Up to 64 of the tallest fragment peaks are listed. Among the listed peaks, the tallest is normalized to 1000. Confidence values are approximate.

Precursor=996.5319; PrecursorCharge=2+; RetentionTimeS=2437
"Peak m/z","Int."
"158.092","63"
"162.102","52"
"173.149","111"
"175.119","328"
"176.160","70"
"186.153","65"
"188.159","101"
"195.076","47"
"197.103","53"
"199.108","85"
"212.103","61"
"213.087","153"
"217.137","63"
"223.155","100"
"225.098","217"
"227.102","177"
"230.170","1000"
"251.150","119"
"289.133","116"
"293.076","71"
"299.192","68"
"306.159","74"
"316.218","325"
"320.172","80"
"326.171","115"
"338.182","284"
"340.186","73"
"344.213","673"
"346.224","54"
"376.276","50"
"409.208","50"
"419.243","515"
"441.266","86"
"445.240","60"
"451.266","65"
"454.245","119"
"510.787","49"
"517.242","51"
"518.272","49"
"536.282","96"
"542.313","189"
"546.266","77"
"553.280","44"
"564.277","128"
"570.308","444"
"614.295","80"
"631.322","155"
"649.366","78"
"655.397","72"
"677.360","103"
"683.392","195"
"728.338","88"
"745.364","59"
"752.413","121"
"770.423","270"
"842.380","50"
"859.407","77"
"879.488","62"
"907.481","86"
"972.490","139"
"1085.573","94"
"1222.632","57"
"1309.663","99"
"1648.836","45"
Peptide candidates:
1) [TMT6plex]-NPEISHLLNNPDIMR - firm, 99%
Formula: C83[13C]4H143N24[15N]O26S; Theoretical neutral mass: 1991.0461 Da; Matched intensity: 85%; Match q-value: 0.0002; Protein: Ubiquilin 2 (Ubqln2, D4AA63); Position in protein: 230-244; Measured neutral mass: 1991.049 Da; Order not shown by the fragments: P11-D12
Fragment ions: 158.092 [y1-NH3] | 175.119 [y1] | 197.103 [internal-SH-CO] | 199.108 [internal-PE-CO] | 212.103 [internal-NP] | 213.087 [internal-PD] | 223.155 [internal-HL-CO] | 225.098 [internal-SH] | 227.102 [internal-PE] | 230.170 [whole tag] | 251.150 [internal-HL] | 289.133 [y2-NH3] | 306.159 [y2] | 316.218 [a1] | 320.172 [internal-ISH-H2O] | 326.171 [internal-PDI] | 338.182 [internal-ISH] | 340.186 [internal-PEI] | 344.213 [b1] | 419.243 [y3] | 441.266 [b2] | 451.266 [internal-ISHL] | 510.787 [b7^2] | 517.242 [y4-NH3] | 542.313 [a3] | 553.280 [b3-NH3] | 564.277 [internal-PEISH] | 570.308 [b3] | 614.295 [y5-NH3] | 631.322 [y5] | 655.397 [a4] | 677.360 [internal-PEISHL] | 683.392 [b4] | 728.338 [y6-NH3] | 745.364 [y6] | 752.413 [b5-H2O] | 770.423 [b5] | 842.380 [y7-NH3] | 859.407 [y7] | 879.488 [a6] | 907.481 [b6] | 972.490 [y8] | 1085.573 [y9] | 1222.632 [y10] | 1309.663 [y11] | 1648.836 [y14]

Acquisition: The sample was taken from Rattus norvegicus. Digested with trypsin. Recorded with HCD fragmentation (instrument: Orbitrap Fusion).